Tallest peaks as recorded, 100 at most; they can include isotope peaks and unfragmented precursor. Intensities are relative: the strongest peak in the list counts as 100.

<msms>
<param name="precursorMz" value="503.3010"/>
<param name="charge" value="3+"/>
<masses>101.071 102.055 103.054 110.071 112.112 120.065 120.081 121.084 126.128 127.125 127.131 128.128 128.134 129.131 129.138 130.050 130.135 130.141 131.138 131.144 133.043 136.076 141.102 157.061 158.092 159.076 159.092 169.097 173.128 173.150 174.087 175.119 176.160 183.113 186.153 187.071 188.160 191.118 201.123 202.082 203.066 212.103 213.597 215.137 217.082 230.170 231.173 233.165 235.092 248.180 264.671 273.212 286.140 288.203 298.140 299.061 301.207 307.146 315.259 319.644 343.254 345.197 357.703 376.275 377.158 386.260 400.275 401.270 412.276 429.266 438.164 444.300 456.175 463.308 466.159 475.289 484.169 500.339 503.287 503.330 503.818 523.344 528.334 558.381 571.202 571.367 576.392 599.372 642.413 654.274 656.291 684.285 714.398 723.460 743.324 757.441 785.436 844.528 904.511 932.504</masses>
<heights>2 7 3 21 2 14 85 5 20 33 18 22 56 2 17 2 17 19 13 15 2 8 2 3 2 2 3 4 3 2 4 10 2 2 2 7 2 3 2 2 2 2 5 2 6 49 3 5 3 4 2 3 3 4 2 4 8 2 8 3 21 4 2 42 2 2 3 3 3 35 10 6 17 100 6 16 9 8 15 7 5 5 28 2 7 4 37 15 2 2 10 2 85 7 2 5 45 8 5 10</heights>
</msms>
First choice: [+229.1629]-AQVADAFLSK[+229.1629] [almost certain, 99%]
PTMs: a TMT 6/10/11-plex tag on the N-terminus and a TMT 6/10/11-plex tag on K10
Elemental formula: C63[13C]8H116N14[15N]2O19
Precursor mass error: -0.0 ppm
Matched intensity: 72%
Bonds covered: 9 of 9
Measured neutral mass: 1506.881 Da
Stretches of unproven order: none
Annotated peaks: y1 376.275, y2 463.308, y3 576.392, y4 723.460, b1 301.207, b2 429.266, b3 528.334, b4 599.372, b5 714.398, b6 785.436, b7 932.504, y3-H2O 558.381, a1 273.212, a2 401.270, a3 500.339, a6 757.441, a7 904.511, internal AD-CO 159.076, internal LS-CO 173.128, internal LS-H2O 183.113, internal AD 187.071, internal LS 201.123, internal VAD 286.140, imm. Q 101.071, imm. F 120.081, tag ion 230.170, reporter 126.128, reporter 127.125, reporter 127.131, reporter 128.128, reporter 128.134, reporter 129.131, reporter 129.138, reporter 130.135, reporter 130.141, reporter 131.138, reporter 131.144, imm. F 13C 121.084, tag ion 13C 231.173

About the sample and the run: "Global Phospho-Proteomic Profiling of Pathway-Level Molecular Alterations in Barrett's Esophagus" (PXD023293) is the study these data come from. The biological source of the sample is Homo sapiens. Conditions of this sample: material: esophageal biopsy; multiplexed: Barrett's esophagus, paired adjacent normal and non-Barrett's control biopsies. Enzymatic digestion was performed using trypsin. What were the spectra measured on? Q Exactive HF-X. Fragments with a clear isotope pattern were recalculated as singly charged ions.